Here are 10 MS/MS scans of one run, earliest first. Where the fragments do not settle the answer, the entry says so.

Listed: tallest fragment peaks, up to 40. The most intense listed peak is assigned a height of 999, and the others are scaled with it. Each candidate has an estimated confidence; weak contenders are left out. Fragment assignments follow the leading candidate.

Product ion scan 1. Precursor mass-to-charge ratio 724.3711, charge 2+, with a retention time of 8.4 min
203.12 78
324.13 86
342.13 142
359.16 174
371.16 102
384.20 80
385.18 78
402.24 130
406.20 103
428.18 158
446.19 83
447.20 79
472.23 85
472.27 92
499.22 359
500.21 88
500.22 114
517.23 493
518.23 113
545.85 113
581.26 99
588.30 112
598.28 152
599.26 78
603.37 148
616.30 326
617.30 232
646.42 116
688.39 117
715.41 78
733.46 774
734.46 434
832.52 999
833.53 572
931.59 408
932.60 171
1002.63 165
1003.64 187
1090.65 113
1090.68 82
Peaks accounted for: 646.42 y5 | 733.46 y6 +S | 832.52 y7 +V | 931.59 y8 +V | 1002.63 y9 +A | 359.16 b3 +DQD | 446.19 b4 +S | 517.23 b5 +A | 616.30 b6 +V | 342.13 b3-NH3 | 428.18 b4-H2O | 499.22 b5-H2O | 598.28 b6-H2O | 588.30 a6 | 518.23 b5 M+1 | 734.46 y6 M+1 | 833.53 y7 M+1 | 932.60 y8 M+1
Sequence: DQDSAVVSSNIK(+57.02)K
ID confidence: 0.65

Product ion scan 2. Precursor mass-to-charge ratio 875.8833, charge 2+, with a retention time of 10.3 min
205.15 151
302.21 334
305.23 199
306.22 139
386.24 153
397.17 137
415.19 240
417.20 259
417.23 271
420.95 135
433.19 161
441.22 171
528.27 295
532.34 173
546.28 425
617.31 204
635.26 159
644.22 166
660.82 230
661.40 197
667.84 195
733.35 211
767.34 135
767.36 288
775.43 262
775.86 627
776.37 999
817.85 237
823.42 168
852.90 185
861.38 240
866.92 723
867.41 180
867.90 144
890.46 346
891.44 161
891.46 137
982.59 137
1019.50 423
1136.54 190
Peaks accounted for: 305.23 y3 +SAK | 532.34 y5 +NL | 661.40 y6 +E | 775.43 y7 +N | 890.46 y8 +D | 1019.50 y9 +E | 667.84 y12^2 +EAD | 775.86 y14^2 +TD | 302.21 b3 +SIT | 417.23 b4 +D | 546.28 b5 +E | 617.31 b6 +A | 861.38 b8 +DE | 823.42 y15-H2O^2 | 528.27 b5-H2O | 866.92 parent-H2O^2 | 891.44 y8 M+1
Sequence: SITDEADEDNENLSAK
ID confidence: 0.99

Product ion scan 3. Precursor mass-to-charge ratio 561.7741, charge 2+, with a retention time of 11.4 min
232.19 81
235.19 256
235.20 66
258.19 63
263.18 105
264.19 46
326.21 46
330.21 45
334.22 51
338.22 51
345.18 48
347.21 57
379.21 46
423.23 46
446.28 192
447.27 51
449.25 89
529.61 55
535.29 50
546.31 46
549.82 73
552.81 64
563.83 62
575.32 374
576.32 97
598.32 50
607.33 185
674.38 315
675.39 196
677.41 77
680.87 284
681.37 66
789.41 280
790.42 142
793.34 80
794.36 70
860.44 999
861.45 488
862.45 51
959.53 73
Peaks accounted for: 232.19 y2 +GR | 347.21 y3 +D | 446.28 y4 +V | 575.32 y5 +E | 674.38 y6 +V | 789.41 y7 +D | 860.44 y8 +A | 959.53 y9 +V | 263.18 b2 +YV | 334.22 b3 +A | 449.25 b4 +D | 677.41 b6 +VE | 330.21 y3-NH3 | 235.19 a2 | 552.81 parent-H2O^2 | 447.27 y4 M+1 | 576.32 y5 M+1 | 790.42 y7 M+1 | 861.45 y8 M+1
Sequence: YVADVEVDGR
ID confidence: 0.99

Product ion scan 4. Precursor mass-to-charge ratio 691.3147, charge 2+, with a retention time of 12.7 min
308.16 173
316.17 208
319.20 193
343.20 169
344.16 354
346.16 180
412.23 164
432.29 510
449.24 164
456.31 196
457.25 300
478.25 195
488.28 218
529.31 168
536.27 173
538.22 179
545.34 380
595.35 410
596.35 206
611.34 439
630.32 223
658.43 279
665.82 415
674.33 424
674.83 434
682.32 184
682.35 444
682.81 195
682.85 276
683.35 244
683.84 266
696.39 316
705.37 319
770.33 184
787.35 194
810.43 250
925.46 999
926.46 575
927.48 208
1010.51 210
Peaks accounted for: 319.20 y3 +N(+0.98)GK | 432.29 y4 +L | 595.35 y5 +Y | 696.39 y6 +T | 810.43 y7 +N | 925.46 y8 +D | 344.16 b3 +DNN | 457.25 b4 +L | 787.35 b7 +DNT | 770.33 b7-NH3 | 316.17 a3 | 682.35 parent-H2O^2 | 596.35 y5 M+1 | 926.46 y8 M+1
Sequence: DNNLDNTYLN(+0.98)GK
ID confidence: 0.95

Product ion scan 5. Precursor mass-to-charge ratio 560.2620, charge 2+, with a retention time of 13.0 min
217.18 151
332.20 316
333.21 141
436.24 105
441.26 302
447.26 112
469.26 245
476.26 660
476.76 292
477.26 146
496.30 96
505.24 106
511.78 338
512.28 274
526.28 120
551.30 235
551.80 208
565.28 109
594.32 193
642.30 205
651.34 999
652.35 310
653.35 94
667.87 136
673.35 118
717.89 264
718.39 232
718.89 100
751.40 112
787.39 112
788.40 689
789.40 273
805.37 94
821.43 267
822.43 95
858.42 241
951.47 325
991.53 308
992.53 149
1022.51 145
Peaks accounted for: 333.21 y3 +ADK | 447.26 y5 +GG | 594.32 y6 +F | 651.34 y7 +G | 788.40 y8 +H | 951.47 y9 +Y | 476.26 y9^2 | 1022.51 y10 +A | 511.78 y10^2 | 332.20 b3 +PAY | 469.26 b4 +H | 526.28 b5 +G | 673.35 b6 +F | 787.39 b8 +GG | 858.42 b9 +A | 441.26 a4 | 551.30 parent-H2O^2 | 652.35 y7 M+1 | 789.40 y8 M+1
Sequence: PAYHGFGGADK
ID confidence: 0.99

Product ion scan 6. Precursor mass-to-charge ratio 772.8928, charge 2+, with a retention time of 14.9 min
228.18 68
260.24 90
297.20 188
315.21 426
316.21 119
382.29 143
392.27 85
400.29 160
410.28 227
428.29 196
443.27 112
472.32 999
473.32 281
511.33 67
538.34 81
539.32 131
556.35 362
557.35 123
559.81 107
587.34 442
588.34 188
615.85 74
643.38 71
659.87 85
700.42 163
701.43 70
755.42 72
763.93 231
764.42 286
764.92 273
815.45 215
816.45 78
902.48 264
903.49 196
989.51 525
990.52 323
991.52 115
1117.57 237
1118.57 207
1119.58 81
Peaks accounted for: 260.24 y2 +LK | 472.32 y4 +PD | 587.34 y5 +D | 700.42 y6 +I | 815.45 y7 +D | 902.48 y8 +S | 989.51 y9 +S | 1117.57 y10 +Q | 615.85 y11^2 +L | 228.18 b2 +LN | 315.21 b3 +S | 428.29 b4 +L | 556.35 b5 +Q | 643.38 b6 +S | 297.20 b3-H2O | 410.28 b4-H2O | 538.34 b5-H2O | 539.32 b5-NH3 | 400.29 a4 | 763.93 parent-H2O^2 | 473.32 y4 M+1 | 557.35 b5 M+1 | 588.34 y5 M+1 | 701.43 y6 M+1 | 816.45 y7 M+1 | 903.49 y8 M+1 | 990.52 y9 M+1 | 1118.57 y10 M+1
Sequence: LNSLQSSDIDPDLK
ID confidence: 0.99

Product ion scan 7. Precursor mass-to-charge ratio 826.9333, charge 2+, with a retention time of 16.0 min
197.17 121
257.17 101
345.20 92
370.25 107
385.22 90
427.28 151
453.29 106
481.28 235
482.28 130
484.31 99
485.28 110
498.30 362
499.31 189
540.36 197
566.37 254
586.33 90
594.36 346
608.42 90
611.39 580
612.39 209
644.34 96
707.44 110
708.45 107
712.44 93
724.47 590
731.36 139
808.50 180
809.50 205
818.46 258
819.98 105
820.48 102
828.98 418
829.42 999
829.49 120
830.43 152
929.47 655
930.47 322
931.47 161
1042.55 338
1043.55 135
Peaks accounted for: 257.17 y2 +TH | 644.34 y6 | 731.36 y7 +S | 929.47 y9 +TP | 1042.55 y10 +L | 370.25 b4 | 498.30 b5 +Q | 611.39 b6 +L | 724.47 b7 +L | 540.36 y5-NH3 | 481.28 b5-NH3 | 594.36 b6-NH3 | 707.44 b7-NH3 | 808.50 b8-NH3 | 612.39 b6 M+1 | 930.47 y9 M+1 | 1043.55 y10 M+1
Sequence: ALANQLLTPSSNVSTH
ID confidence: 0.90

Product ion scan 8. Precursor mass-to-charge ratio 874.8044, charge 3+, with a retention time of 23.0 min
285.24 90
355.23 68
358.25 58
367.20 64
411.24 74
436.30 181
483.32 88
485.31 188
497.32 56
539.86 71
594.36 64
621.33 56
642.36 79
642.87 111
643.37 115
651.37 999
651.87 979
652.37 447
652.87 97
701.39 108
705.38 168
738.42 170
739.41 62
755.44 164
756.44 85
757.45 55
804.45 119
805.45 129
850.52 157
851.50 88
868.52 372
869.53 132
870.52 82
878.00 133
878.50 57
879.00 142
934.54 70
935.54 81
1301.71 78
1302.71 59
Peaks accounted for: 705.38 y6 | 804.45 y7 +V | 1301.71 y12 | 651.37 y12^2 | 878.00 y17^2 | 934.54 y18^2 +L | 485.31 b5 | 755.44 b8 +GNV | 868.52 b9 +L | 483.32 b10^2 +P | 539.86 b11^2 +L | 738.42 b8-NH3 | 850.52 b9-H2O | 358.25 a4 | 739.41 b8-NH3 M+1 | 756.44 b8 M+1 | 869.53 b9 M+1 | 1302.71 y12 M+1
Sequence: ASLNVGNVLPLGSVPEGTIVSNVEEK
ID confidence: 0.60

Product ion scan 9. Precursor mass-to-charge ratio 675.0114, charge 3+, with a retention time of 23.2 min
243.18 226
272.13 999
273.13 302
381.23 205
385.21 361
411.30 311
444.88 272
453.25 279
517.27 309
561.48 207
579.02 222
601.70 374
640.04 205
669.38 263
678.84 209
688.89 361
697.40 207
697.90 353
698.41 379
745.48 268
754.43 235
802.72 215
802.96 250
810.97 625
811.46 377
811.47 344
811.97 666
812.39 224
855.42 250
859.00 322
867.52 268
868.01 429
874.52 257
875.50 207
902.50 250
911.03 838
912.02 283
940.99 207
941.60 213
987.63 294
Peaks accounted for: 745.48 y6 | 874.52 y7 +E | 987.63 y8 +L | 810.97 y13^2 | 867.52 y14^2 +I | 579.02 y14^3 | 911.03 y15^2 +S | 517.27 b5 | 640.04 b11^2 | 243.18 y2-NH3 | 272.13 b3-H2O | 385.21 b4-H2O | 855.42 b8-H2O | 697.40 y11^2 or b12^2 | 669.38 parent-H2O^3
Sequence: DSSINIENYLEDAK(+58.01)LIK
ID confidence: 0.65
Competing matches: DSSINIENYLEDAKLIK(+58.01) 0.05
Too few site-determining ions to place the modification firmly.

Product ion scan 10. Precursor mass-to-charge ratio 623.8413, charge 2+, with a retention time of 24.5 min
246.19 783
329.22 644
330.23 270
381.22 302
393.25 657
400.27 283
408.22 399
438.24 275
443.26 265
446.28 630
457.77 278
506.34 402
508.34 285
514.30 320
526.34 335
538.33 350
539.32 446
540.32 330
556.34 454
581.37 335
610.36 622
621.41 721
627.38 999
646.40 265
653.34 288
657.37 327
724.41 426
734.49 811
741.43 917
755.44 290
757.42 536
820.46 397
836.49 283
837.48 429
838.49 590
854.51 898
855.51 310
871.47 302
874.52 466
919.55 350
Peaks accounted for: 246.19 y2 +VQ | 393.25 y3 +F | 506.34 y4 +L | 329.22 b4 | 443.26 b5 +N | 556.34 b6 +L | 627.38 b7 +A | 741.43 b8 +N | 854.51 b9 +L | 538.33 b6-H2O | 836.49 b9-H2O | 855.51 b9 M+1
Sequence: GAVTNLANLFVQ
ID confidence: 0.99

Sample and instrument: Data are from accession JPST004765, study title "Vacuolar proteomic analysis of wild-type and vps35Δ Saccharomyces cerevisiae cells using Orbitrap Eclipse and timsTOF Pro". Derived from Saccharomyces cerevisiae. Vacuoles isolated from stationary-phase yeast cells; label-free LC-MS/MS acquired on Orbitrap Eclipse and timsTOF Pro for cross-validation. Conditions of this sample: strain: BY4741; material: isolated vacuoles; genotype: vps35 deletion; time: stationary phase. Enzyme used for proteolysis: trypsin. MS2 resolution: low (0.5 m/z tolerance).